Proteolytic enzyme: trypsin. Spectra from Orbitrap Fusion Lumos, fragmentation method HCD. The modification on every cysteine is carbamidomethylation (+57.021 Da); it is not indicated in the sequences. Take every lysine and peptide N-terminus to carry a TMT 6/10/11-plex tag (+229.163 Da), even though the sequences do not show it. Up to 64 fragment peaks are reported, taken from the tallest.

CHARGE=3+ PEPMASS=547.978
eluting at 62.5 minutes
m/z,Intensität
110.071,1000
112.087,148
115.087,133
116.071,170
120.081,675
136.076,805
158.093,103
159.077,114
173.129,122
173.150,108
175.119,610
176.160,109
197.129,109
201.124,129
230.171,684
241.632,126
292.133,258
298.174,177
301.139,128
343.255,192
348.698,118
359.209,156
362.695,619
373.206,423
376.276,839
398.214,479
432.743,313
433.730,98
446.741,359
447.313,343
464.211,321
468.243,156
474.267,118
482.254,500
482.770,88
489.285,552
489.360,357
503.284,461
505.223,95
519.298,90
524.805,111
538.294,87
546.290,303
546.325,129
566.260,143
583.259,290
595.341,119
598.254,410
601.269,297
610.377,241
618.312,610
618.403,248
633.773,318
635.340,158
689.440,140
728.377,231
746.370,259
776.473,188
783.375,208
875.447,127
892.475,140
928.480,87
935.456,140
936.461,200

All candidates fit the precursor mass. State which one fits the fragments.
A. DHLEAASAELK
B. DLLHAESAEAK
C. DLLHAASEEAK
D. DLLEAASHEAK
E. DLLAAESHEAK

Choose A, DHLEAASAELK. Per candidate, the matched b and y ions number 12 for A, 2 for B, 2 for C, 2 for D and 2 for E.

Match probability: 99%
What each peak is: 110.071 Imm-H, 230.171 tag ion, 241.632 b2 2+, 298.174 b3 2+, 362.695 b4 2+, 376.276 y1, 398.214 b5 2+, 433.730 b6 2+, 468.243 b7-H2O 2+, 482.254 b2, 489.360 y2, 595.341 b3, 618.403 y3, 689.440 y4, 776.473 y5